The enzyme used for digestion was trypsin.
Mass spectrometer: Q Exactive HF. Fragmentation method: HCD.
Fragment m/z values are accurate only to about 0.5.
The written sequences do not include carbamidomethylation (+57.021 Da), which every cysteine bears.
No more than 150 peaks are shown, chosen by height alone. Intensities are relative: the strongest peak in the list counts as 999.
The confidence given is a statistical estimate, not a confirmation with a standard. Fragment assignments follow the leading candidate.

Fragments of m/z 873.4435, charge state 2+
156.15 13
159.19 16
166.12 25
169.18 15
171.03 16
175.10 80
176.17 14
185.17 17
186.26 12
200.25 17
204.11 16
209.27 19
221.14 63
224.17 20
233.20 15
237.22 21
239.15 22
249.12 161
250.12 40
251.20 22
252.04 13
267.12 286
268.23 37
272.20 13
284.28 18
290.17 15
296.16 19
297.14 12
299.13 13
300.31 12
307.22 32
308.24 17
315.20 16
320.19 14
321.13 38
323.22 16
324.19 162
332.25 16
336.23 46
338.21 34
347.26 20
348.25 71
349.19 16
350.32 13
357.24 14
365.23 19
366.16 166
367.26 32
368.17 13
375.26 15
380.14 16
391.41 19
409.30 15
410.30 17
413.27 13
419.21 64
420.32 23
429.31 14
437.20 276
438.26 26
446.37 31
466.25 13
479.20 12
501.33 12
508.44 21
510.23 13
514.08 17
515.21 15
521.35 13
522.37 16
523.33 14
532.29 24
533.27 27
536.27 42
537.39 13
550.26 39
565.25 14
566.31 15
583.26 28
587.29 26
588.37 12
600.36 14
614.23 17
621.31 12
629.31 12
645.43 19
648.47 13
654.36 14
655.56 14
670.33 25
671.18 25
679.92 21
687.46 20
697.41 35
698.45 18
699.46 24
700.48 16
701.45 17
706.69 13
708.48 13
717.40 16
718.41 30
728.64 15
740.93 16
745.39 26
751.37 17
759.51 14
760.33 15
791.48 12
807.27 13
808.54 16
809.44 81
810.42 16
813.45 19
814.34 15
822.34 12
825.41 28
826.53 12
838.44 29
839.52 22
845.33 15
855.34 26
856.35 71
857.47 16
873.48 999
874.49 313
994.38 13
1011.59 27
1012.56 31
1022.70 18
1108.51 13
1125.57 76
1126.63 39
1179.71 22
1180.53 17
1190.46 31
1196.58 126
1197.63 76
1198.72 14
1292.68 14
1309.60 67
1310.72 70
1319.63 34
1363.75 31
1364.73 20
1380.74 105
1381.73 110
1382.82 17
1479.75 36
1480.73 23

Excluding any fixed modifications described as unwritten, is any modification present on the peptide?
Nope.

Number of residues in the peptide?
It has 15 residues.

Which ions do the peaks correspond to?
y(1) +R at 175.10 | y(3) +SL at 375.26 | y(4) +A at 446.37 | y(5) +H at 583.26 | y(6) +N at 697.41 | y(7) +Q at 825.41 | y(8) +W at 1011.59 | y(9) +N at 1125.57 | y(10) +A at 1196.58 | y(11) +L at 1309.60 | y(12) +A at 1380.74 | y(13) +V at 1479.75 | b(2) +EH at 267.12 | b(3) +V at 366.16 | b(4) +A at 437.20 | b(5) +L at 550.26 | b(6) +A at 621.31 | y(3)-H2O at 357.24 | y(5)-NH3 at 566.31 | y(9)-NH3 at 1108.51 | y(11)-NH3 at 1292.68 | y(12)-NH3 at 1363.75 | b(2)-H2O at 249.12 | b(3)-H2O at 348.25 | b(4)-H2O at 419.21 | b(5)-H2O at 532.29 | b(5)-NH3 at 533.27 | b(7)-H2O at 717.40 | b(7)-NH3 at 718.41 | a(2) at 239.15 | a(3) at 338.21 | a(4) at 409.30 | a(5) at 522.37 | b(3) 13C at 367.26 | b(4)-H2O 13C at 420.32 | b(4) 13C at 438.26 | y(6) 13C at 698.45 | y(7) 13C at 826.53 | y(9) 13C at 1126.63 | y(10) 13C at 1197.63 | y(11) 13C at 1310.72 | y(12)-NH3 13C at 1364.73 | y(12) 13C at 1381.73 | y(13) 13C at 1480.73

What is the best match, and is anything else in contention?
#1 EHVALANWQNHASLR 99%

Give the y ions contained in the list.
y1, y3, y4, y5, y6, y7, y8, y9, y10, y11, y12 and y13.

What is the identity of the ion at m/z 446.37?
The m/z 446.37 peak is y(4), meaning the last 4 residues (ASLR), charge 1+.

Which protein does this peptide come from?
Translation initiation factor eIF2B subunit delta (EIF2B4, Q9UI10), residues 469 to 483.

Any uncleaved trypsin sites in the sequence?
No, none.